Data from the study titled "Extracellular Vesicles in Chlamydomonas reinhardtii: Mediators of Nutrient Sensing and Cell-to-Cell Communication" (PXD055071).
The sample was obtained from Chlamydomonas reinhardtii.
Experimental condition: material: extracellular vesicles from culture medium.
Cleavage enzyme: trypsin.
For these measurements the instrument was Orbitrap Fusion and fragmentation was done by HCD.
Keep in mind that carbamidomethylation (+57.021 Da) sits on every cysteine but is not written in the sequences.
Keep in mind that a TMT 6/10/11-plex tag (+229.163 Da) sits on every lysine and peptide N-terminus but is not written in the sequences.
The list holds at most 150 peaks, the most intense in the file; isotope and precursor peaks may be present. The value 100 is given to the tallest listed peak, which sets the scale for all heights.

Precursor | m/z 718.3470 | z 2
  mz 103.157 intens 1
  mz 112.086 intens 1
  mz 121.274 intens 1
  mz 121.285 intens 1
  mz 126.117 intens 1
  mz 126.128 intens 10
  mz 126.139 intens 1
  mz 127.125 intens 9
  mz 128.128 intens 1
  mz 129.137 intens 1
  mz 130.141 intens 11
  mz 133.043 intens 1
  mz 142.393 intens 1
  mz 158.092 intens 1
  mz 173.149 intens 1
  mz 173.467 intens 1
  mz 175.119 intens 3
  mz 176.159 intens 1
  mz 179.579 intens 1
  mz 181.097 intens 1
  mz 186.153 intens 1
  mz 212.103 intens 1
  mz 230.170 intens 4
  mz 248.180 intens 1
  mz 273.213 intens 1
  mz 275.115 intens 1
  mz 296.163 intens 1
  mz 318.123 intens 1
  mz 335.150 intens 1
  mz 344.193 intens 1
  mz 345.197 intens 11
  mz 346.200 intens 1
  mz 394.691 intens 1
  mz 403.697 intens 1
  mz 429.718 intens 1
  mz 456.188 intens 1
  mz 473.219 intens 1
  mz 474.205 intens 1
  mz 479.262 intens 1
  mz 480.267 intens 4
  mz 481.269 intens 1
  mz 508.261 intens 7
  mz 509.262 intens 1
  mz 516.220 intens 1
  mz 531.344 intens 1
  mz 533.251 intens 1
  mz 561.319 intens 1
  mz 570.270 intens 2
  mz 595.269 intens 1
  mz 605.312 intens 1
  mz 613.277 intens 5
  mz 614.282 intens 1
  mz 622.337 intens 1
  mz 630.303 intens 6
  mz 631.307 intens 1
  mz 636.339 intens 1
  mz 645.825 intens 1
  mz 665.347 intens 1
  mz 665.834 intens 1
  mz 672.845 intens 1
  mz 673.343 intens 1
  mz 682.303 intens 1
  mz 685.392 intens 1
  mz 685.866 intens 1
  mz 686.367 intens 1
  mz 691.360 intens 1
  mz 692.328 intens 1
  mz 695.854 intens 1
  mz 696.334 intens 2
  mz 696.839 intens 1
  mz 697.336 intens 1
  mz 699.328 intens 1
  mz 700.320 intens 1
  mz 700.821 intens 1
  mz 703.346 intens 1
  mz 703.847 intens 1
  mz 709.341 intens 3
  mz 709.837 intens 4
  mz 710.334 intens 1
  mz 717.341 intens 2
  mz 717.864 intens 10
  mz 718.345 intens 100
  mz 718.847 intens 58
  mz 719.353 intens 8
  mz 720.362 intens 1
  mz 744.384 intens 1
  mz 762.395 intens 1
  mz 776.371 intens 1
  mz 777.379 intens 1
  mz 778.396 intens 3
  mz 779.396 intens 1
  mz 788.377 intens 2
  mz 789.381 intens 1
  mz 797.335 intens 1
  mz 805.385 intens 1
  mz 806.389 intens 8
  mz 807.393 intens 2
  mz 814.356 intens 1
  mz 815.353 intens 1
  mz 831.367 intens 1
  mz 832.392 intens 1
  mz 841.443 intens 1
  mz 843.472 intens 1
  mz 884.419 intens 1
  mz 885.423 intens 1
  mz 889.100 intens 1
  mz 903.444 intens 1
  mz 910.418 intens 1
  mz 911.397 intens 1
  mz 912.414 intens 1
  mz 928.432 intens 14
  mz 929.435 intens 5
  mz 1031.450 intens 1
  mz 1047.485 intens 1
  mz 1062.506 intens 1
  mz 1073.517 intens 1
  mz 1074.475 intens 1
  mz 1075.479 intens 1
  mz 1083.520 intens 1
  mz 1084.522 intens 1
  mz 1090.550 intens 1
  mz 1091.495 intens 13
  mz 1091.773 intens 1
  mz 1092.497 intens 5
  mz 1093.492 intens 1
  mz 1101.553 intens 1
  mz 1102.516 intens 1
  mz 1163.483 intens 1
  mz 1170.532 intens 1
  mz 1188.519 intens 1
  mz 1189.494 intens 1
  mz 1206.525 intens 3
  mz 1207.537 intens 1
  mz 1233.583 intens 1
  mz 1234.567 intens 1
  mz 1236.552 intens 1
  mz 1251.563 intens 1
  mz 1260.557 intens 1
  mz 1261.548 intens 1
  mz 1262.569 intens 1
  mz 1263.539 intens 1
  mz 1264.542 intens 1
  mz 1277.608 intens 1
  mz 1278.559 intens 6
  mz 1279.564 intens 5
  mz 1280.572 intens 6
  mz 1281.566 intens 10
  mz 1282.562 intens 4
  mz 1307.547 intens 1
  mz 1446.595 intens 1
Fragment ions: y1 at 175.119, y2 at 335.150, y4 at 533.251, y5 at 630.303, y8 at 928.432, y9 at 1091.495, b1 at 345.197, b2 at 508.261, b3 at 605.312, b5 at 806.389, b6 at 903.444, y1-NH3 at 158.092, y2-NH3 at 318.123, y4-NH3 at 516.220, y5-NH3 at 613.277, y6-H2O at 699.328, y7-NH3 at 814.356, y8-H2O at 910.418, y8-NH3 at 911.397, y9-NH3 at 1074.475, b5-H2O at 788.377, b6-H2O at 885.423, a2 at 480.267, a5 at 778.396, parent-H2O++ at 709.341, parent-NH3++ at 709.837, parent++ at 718.345, PN internal at 212.103, PPT internal at 296.163, PPTC internal at 456.188, Imm-R-NH3 at 112.086, Imm-C(cam) at 133.043, whole tag at 230.170, reporter at 126.117, reporter at 126.128, reporter at 127.125, reporter at 128.128, reporter at 129.137, reporter at 130.141, b1 13C at 346.200, a2 13C at 481.269, b2 13C at 509.262, y5-NH3 13C at 614.282, y5 13C at 631.307, parent-NH3++ 13C at 710.334, parent++ 13C at 718.847, parent++ 13C2 at 719.353, a5 13C at 779.396, b5-H2O 13C at 789.381, b5 13C at 807.393, y7-NH3 13C at 815.353, y8 13C at 929.435, y9-NH3 13C at 1075.479, y9 13C at 1092.497, y9 13C2 at 1093.492
Rank 1: DYPNSPPTCR - 99%
Modifications: only the fixed ones | Molecular formula: C58[13C]4H95N16[15N]O20S | Intensity explained: 77% | Bonds covered: 7 of 9 | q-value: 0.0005 | Source protein: E2 ubiquitin-conjugating enzyme (CHLRE_12g546650v5, A8IYA3) | Protein positions: 64-73 | Observed mass: 1434.679 Da | Order taken from the database: N4-S5, P7-T8